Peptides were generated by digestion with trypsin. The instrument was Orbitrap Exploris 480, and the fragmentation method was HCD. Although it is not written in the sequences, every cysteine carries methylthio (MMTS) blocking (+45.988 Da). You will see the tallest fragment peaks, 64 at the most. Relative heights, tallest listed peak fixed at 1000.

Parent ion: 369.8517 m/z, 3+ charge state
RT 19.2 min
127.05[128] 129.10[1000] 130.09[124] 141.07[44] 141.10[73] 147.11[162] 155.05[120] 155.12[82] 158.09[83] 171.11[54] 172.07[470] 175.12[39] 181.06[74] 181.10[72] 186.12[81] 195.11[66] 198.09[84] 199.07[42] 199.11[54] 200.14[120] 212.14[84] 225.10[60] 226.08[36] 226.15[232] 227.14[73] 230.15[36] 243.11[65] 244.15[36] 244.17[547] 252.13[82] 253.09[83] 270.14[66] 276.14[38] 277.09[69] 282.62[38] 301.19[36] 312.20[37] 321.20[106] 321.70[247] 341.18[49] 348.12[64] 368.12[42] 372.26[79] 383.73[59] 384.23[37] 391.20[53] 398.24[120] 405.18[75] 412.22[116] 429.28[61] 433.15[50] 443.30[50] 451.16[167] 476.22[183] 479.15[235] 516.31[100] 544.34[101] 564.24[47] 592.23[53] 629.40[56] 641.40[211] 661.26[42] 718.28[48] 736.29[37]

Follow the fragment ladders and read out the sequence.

For precursor m/z 369.8517 and charge 3+: neutral mass 1106.533 Da.

y series from the C-terminal end, starting value H2O + H+ (19.018):
y1 147.11: +128.09 = K
y2 244.17: +97.06 = P
y3 372.26: +128.09 = K
y4 429.28: +57.02 = G
y5 516.31: +87.03 = S
y6 629.40: +113.09 = L/I
Spacing between the final y ion and MH+: 478.14 = a stretch of undetermined residues

The b ions, taken from the N-terminus, build up from a proton (1.007):
b(n) 479.15: +478.14 = a stretch of undetermined residues
b(n) 592.23: +113.08 = L/I
b(n) 736.29: +144.06 = a gap that fits G + S (order open)
Last b ion to whole peptide (MH+, less water): 353.24 = a stretch of undetermined residues

These singly charged ions give only part of the sequence: (478.14 Da)LSGKPK. L is written for L/I.

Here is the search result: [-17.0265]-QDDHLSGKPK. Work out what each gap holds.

478.14 = [-17.0265]-QDDH (calculated 478.145)
Peptide mass: 1106.536 Da (calculated).

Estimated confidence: confident
Fragment ions:
147.11 → y1
244.17 → y2
372.26 → y3
429.28 → y4
516.31 → y5
629.40 → y6
383.73 → y7^2+
479.15 → b4
592.23 → b5
736.29 → b7
129.10 → y1-H2O
130.09 → y1-NH3
226.15 → y2-H2O
227.14 → y2-NH3
661.26 → b6-H2O
718.28 → b7-H2O
199.07 → a2
451.16 → a4
564.24 → a5
368.12 → int DDH
Probable co-eluting peptide: KM[+15.9949]EALGNAPTAKPK/4 at m/z 368.70, with b2 276.14, b3 405.18, y4 443.30, b4 476.22, y5 544.34, y6 641.40